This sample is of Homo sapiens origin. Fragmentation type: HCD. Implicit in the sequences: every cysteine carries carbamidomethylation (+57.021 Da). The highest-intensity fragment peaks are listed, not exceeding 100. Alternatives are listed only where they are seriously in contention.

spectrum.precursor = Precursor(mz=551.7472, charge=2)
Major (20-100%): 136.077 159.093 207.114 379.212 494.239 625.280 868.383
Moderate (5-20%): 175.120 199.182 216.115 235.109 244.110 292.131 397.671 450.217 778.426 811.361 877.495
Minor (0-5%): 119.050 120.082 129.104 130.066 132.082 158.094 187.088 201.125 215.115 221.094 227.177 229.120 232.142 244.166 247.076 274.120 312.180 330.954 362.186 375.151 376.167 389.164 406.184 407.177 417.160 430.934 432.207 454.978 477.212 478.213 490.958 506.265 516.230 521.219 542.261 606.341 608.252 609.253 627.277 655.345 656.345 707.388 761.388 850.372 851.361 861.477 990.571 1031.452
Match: AYGWMDFGR (near certain)
PTMs: none
Formula: C51H67N13O13S
Monoisotopic mass: 1101.4702 Da
Mass error: +8.7 ppm
Matched intensity: 86%
Bond coverage: 8 of 8
Taxon: Homo sapiens
Neutral mass: 1101.480 Da
Fragment ions: 175.120 is y(1), 232.142 is y(2), 379.212 is y(3), 494.239 is y(4), 625.280 is y(5), 811.361 is y(6), 406.184 is y(6)^2+, 868.383 is y(7), 1031.452 is y(8), 516.230 is y(8)^2+, 235.109 is b(2), 292.131 is b(3), 478.213 is b(4), 609.253 is b(5), 158.094 is y(1)-17, 215.115 is y(2)-17, 362.186 is y(3)-17, 477.212 is y(4)-17, 608.252 is y(5)-17, 397.671 is y(6)-17^2+, 850.372 is y(7)-18, 851.361 is y(7)-17, 274.120 is b(3)-18, 207.114 is a(2), 450.217 is a(4), 216.115 is internal GW-28, 221.094 is internal YG, 244.110 is internal GW, 247.076 is internal MD, 375.151 is internal GWM, 407.177 is internal YGW, 120.082 is Imm-F, 136.077 is Imm-Y, 159.093 is Imm-W